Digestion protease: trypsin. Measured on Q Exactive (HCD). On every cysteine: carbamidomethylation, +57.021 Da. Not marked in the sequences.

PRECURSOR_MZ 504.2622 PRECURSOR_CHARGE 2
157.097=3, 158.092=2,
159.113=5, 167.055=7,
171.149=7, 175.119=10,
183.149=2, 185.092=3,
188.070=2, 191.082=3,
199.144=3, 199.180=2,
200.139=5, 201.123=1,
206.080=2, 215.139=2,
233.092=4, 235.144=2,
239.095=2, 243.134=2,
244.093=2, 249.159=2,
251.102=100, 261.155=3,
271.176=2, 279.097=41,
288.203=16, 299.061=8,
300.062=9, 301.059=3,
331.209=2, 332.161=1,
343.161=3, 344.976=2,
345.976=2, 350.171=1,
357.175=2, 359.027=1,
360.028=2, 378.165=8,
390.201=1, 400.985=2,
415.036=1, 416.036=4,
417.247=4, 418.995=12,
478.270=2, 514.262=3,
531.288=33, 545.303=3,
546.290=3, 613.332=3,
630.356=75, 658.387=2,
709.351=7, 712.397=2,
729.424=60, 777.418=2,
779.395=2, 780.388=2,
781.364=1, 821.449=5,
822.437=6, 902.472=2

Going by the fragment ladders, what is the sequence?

Precursor m/z 504.2622, charge 2+, neutral mass 1006.510 Da.

The y series is read from the C-terminus and starts from water plus a proton (19.018):
y1 175.119: +156.101 = R
y2 288.203: +113.084 = L/I
y3 417.247: +129.044 = E
y4 531.288: +114.041 = N
y5 630.356: +99.068 = V
y6 729.424: +99.068 = V
Intact peptide (MH+) less the final y ion: 278.09 = maybe D + Y, or F + M, or M + M(+15.99); order not shown

Beginning at a proton (1.007), read the b ions from the N-terminus:
b2 279.097: +278.090 = maybe D + Y, or F + M, or M + M(+15.99); order not shown
b3 378.165: +99.068 = V

Together the steps give <gap 278.090>VVNELR, with each open stretch written as its mass. Read L as L or I.

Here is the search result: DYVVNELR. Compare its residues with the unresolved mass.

278.090 = DY (calculated 278.090)
Its calculated mass is 1006.508 Da, and the precursor gives 1006.510.

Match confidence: 0.99
Fragment ions: 158.09 [y1-NH3], 171.15 [int(VV-CO)], 175.12 [y1], 199.14 [int(VV)], 215.14 [int(EL-CO)], 243.13 [int(EL)], 244.09 [int(NE)], 251.10 [a2], 271.18 [y2-NH3], 279.10 [b2], 288.20 [y2], 343.16 [int(VNE)], 350.17 [a3], 357.18 [int(NEL)], 378.17 [b3], 417.25 [y3], 514.26 [y4-NH3], 531.29 [y4], 613.33 [y5-NH3], 630.36 [y5], 712.40 [y6-NH3], 729.42 [y6]